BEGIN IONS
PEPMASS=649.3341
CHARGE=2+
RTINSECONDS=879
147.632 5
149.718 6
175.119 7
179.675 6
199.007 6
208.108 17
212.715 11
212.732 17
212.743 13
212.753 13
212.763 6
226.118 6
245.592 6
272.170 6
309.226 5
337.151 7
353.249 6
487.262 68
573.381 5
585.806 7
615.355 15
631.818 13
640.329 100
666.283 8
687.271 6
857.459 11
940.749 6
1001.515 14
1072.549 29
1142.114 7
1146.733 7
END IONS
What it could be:
- QPAGSNQKPQSR, probability 0.99
Chemical formula: C52H88N20O19; Calculated monoisotopic mass: 1296.6535 Da; Share of listed intensity explained: 64%; Bond coverage: 6 of 11; Neutral mass: 1296.654 Da
Marked peaks:
ion	m/z
y1	175.119
b2-H2O	208.108
b2	226.118
b4-NH3	337.151
y4	487.262
y5	615.355
p-H2O(2+)	640.329
b7-NH3	666.283
y7	857.459
y9	1001.515
y10	1072.549

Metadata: Organism(s): Mus musculus. Sample details: strain: AML12; material: hepatocyte cell line cells; genotype: doxycycline-inducible Uhrf2-BioID; treatment: doxycycline + MG-132; dose: doxycycline 10 ug/ml, MG-132 5 uM; medium: DMEM, 10% FBS, 1% penicillin/streptomycin, 50 uM biotin; extract: streptavidin pull-down of biotinylated proteins. Protease used: trypsin. Instrument | Q Exactive HF.